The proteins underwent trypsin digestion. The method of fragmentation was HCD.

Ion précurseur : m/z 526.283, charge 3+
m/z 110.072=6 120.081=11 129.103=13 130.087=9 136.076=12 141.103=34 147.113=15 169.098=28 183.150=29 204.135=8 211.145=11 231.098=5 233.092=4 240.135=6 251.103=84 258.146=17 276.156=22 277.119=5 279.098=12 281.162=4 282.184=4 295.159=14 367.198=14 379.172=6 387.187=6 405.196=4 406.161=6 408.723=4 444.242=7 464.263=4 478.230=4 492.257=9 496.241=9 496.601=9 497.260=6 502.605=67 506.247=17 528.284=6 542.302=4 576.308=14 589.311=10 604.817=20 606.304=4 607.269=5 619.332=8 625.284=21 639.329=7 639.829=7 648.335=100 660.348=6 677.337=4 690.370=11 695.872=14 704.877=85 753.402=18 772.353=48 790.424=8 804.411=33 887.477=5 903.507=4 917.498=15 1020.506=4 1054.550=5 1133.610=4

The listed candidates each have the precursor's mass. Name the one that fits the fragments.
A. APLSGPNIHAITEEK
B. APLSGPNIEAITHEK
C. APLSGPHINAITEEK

Option: C; peptide: APLSGPHINAITEEK. Matched b and y ion counts: 16 for A, 10 for B and 19 for C.

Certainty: confident, 99%
Peak labels:
mz,ion
147.11,y1
276.16,y2
405.20,y3
506.25,y4
619.33,y5
690.37,y6
804.41,y7
917.50,y8
1054.55,y9
576.31,y10^2
604.82,y11^2
648.34,y12^2
704.88,y13^2
753.40,y14^2
502.61,y14^3
169.10,b2
282.18,b3
660.35,b7
887.48,b9
444.24,b9^2
129.10,y1-H2O
130.09,y1-NH3
258.15,y2-H2O
387.19,y3-H2O
639.33,y12-H2O^2
695.87,y13-H2O^2
141.10,a2
183.15,internal PL-CO
211.15,internal PL
231.10,internal TE
379.17,internal SGPH
589.31,internal PLSGPH
110.07,imm(H)
639.83,y12-H2O^2 isotope